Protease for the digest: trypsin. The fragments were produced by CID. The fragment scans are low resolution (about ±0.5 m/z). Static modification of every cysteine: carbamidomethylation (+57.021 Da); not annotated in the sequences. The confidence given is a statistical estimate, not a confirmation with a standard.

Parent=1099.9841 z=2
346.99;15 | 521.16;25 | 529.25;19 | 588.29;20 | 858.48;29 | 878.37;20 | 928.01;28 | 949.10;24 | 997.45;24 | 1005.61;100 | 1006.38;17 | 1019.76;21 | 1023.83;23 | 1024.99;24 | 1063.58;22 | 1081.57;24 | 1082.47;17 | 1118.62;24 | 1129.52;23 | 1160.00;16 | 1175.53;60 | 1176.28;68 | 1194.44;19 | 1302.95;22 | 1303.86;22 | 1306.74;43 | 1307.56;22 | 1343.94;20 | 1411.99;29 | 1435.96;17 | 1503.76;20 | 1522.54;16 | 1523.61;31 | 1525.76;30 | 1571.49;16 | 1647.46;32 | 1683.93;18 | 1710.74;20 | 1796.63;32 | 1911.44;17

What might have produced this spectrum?
ACDMAQSEMGISCELIDLR
Reliability: 99%
Lower-ranked matches: none

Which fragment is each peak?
{"346.99": "b3", "521.16": "a5", "588.29": "y10++", "1005.61": "y8", "1063.58": "b10-H2O", "1081.57": "b10", "1082.47": "b10 isotope", "1118.62": "y9", "1175.53": "y10", "1194.44": "b11", "1306.74": "y11", "1307.56": "y11 isotope", "1435.96": "y12", "1522.54": "y13", "1683.93": "b15", "1796.63": "b16"}

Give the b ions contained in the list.
b3, b10, b11, b15 and b16.

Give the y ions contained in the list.
y8, y9, y10, y11, y12 and y13.